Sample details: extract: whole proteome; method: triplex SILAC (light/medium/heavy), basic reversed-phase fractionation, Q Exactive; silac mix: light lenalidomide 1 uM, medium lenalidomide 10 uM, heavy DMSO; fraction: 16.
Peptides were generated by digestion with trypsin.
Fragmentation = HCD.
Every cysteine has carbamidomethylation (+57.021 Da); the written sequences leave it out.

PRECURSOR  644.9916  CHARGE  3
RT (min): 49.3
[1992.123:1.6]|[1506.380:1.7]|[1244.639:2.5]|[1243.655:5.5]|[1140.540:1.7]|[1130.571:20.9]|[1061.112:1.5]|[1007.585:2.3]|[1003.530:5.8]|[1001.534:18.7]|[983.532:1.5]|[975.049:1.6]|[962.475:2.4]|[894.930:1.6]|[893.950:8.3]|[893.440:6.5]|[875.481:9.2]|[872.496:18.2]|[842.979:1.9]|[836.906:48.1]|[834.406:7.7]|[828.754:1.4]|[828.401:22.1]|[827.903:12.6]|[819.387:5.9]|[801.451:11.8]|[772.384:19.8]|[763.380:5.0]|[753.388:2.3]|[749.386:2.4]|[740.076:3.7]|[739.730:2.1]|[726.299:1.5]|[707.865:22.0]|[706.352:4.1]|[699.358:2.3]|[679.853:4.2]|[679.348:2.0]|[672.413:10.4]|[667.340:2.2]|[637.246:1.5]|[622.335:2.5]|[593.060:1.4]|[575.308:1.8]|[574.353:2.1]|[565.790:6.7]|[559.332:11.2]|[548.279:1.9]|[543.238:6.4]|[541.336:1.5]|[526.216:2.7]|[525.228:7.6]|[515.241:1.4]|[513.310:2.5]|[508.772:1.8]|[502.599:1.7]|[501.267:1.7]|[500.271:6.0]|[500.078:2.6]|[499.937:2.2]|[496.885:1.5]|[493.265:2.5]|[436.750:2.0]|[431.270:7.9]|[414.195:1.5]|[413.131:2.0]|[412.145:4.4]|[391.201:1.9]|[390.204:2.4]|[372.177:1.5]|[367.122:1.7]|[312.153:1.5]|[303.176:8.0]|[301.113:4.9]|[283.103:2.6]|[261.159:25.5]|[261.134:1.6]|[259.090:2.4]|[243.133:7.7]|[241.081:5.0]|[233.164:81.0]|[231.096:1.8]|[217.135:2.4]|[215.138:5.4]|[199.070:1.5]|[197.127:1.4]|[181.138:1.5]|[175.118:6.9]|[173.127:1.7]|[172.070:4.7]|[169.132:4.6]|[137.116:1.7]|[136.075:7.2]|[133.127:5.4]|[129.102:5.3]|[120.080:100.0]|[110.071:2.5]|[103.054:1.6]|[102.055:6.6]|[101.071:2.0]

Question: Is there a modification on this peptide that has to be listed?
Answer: No reportable modification.

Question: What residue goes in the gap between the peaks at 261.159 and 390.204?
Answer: The observed gap, 129.045, agrees with the residue mass of glutamate (E), 129.043.

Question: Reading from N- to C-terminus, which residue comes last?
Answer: It is arginine (R).

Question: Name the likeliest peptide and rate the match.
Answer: FLEEGNLEEAEIQKQR [near certain, 99%]

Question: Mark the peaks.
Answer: 175.118 -> y1 +R; 303.176 -> y2 +Q; 431.270 -> y3 +K; 559.332 -> y4 +Q; 672.413 -> y5 +I; 801.451 -> y6 +E; 872.496 -> y7 +A; 436.750 -> y7^2; 1001.534 -> y8 +E; 501.267 -> y8^2; 1130.571 -> y9 +E; 565.790 -> y9^2; 1243.655 -> y10 +L; 622.335 -> y10^2; 679.348 -> y11^2 +N; 707.865 -> y12^2 +G; 772.384 -> y13^2 +E; 836.906 -> y14^2 +E; 893.440 -> y15^2 +L; 261.159 -> b2 +FL; 390.204 -> b3 +E; 983.532 -> y8-H2O; 699.358 -> y12-NH3^2; 763.380 -> y13-H2O^2; 827.903 -> y14-H2O^2; 828.401 -> y14-NH3^2; 233.164 -> a2; 172.070 -> internal GN; 215.138 -> internal LE-CO; 231.096 -> internal EE-CO; 241.081 -> internal EE-H2O; 243.133 -> internal LE; 259.090 -> internal EE; 283.103 -> internal EGN-H2O; 301.113 -> internal EGN; 372.177 -> internal LEE; 414.195 -> internal EGNL; 101.071 -> Imm-Q; 102.055 -> Imm-E; 120.080 -> Imm-F

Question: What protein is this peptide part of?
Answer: Oxysterol-binding protein-related protein 3 (OSBPL3, Q9H4L5), residues 816 to 831.

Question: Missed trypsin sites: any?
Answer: 1 missed, following K14.